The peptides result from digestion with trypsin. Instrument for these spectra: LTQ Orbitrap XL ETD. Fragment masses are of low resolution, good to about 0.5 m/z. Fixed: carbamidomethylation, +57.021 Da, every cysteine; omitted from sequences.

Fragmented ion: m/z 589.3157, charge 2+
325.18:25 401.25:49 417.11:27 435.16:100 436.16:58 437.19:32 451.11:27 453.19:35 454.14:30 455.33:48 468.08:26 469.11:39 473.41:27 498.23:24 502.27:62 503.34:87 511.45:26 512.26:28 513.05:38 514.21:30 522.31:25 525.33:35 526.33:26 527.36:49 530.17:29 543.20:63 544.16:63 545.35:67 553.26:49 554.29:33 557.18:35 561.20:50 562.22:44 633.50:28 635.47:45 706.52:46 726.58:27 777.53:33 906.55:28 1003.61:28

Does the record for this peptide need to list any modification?
Yes, this peptide has oxidation on M8.

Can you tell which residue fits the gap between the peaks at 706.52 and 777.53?
Observed 71.01, residue mass 71.04, matched to alanine (A).

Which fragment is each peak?
b4 401.25, y9(2+) 503.34, b6-18 525.33, y5 635.47, y6 706.52, y7 777.53, y8 906.55, b10 1003.61

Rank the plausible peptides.
1. TAVEAASM(+15.99)ILR, 0.99

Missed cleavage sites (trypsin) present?
Missed cleavages: none.

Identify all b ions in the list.
b4 and b10.

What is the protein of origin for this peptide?
T-complex protein 1 subunit gamma (TCDM_05217, V5BNS0), residues 510 to 520.